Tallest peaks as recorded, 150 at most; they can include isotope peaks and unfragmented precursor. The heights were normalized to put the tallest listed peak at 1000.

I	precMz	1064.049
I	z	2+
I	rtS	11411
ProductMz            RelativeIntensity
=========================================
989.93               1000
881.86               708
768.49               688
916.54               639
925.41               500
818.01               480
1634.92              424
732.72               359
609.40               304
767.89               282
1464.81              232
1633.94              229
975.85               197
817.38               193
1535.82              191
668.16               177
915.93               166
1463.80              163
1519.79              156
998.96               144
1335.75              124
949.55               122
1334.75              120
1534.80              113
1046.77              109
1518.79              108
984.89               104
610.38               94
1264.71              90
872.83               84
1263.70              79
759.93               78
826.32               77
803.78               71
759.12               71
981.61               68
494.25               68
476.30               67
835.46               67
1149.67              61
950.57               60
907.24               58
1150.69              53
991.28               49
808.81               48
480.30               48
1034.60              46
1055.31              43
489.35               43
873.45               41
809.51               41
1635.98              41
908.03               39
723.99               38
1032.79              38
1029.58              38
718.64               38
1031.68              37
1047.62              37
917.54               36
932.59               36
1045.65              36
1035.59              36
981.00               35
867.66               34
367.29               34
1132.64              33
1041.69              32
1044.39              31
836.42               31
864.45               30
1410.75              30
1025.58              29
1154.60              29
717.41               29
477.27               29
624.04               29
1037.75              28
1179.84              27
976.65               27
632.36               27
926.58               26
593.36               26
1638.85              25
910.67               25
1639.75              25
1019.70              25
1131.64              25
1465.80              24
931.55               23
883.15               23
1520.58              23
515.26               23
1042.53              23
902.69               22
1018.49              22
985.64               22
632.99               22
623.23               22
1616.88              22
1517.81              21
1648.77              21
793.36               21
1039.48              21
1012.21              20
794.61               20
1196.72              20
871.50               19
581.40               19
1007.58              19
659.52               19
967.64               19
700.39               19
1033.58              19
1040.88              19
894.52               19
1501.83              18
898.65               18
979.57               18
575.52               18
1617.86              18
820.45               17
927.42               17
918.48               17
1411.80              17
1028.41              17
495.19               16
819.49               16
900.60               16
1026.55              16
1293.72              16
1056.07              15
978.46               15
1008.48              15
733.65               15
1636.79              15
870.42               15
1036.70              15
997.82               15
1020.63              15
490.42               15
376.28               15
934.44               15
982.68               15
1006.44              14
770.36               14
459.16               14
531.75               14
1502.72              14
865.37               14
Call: [TMT6plex]-HLEPENLSNAEAVQSFL [99%]
Calculated mass: 2126.0847 Da
Backbone bonds with an ion: 13 of 16
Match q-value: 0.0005
Protein's organism: Rattus norvegicus
Precursor neutral mass: 2126.083 Da
Order not fixed by the main ion series: P4-E5, L7-S8, F16-L17
Peak assignments: 881.86 b14(2+), 925.41 b15(2+), 732.72 b11(2+), 609.40 b3, 767.89 b12(2+), 1633.94 b13, 817.38 b5-18 or b13(2+), 668.16 b10(2+), 1463.80 b11, 1335.75 b10 13C, 949.55 b6, 1334.75 b10, 1534.80 b12, 1518.79 y14, 610.38 b3 13C, 1263.70 b9, 494.25 y4, 476.30 y4-18, 835.46 b5, 1149.67 b8, 950.57 b6 13C, 1150.69 b8 13C, 480.30 b2, 1034.60 a7, 932.59 b6-17, 1045.65 b7-17, 367.29 b1, 1132.64 b8-17, 836.42 b5 13C, 864.45 y8, 593.36 y5, 1131.64 b8-18, 931.55 b6-18, 1616.88 b13-17, 1517.81 b12-17, 793.36 y7, 1617.86 b13-17 13C, 495.19 y4 13C, 865.37 y8 13C

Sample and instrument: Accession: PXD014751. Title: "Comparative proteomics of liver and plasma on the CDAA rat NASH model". The sample analysed here came from Rattus norvegicus. The protein sample was treated with trypsin for digestion. How were the spectra acquired? On Orbitrap Fusion Lumos, using CID. Expect fragment mass errors of up to 0.5 m/z.